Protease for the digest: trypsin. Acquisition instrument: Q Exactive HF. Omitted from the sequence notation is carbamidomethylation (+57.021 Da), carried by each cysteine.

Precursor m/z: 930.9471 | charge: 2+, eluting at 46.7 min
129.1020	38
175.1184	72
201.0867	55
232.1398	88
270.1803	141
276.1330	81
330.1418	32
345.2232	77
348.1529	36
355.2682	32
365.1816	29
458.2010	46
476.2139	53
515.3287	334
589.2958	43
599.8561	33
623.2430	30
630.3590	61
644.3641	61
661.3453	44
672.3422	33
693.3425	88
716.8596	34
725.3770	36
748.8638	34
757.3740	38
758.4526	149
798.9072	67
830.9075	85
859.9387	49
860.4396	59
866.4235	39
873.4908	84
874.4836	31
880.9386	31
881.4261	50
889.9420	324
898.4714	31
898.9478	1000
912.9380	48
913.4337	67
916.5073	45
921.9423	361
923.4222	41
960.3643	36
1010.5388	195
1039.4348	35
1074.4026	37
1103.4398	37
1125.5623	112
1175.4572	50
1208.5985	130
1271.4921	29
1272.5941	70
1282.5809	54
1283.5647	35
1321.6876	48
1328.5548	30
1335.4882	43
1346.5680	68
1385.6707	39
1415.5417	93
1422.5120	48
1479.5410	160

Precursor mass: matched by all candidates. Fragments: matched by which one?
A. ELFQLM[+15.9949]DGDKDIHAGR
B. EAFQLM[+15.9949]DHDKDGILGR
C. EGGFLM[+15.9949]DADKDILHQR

EAFQLM[+15.9949]DHDKDGILGR (B). How many b and y ions match? 3 for A, 20 for B and 2 for C.

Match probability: 0.99
Fragment assignments: 898.9478 -> p-CH4SO++ | 921.9423 -> p-H2O++ | 515.3287 -> y5 | 1010.5388 -> y9 | 758.4526 -> y7 | 1208.5985 -> y11-CH4SO | 1125.5623 -> y10 | 232.1398 -> y2 | 693.3425 -> y12++ | 830.9075 -> y14++ | 276.1330 -> internal FQ | 345.2232 -> y3 | 175.1184 -> y1 | 1272.5941 -> y11 | 1346.5680 -> b11 | 798.9072 -> y14-CH4SO++ | 630.3590 -> y6 | 201.0867 -> b2 | 476.2139 -> b4 | 1321.6876 -> y12-CH4SO | 458.2010 -> b4-H2O | 661.3453 -> y12-CH4SO++ | 589.2958 -> b5 | 866.4235 -> y15++ | 1385.6707 -> y12 | 757.3740 -> y13++ | 1103.4398 -> b9 | 348.1529 -> b3 | 725.3770 -> y13-CH4SO++ | 748.8638 -> y13-NH3++ | 330.1418 -> b3-H2O | 1328.5548 -> b11-H2O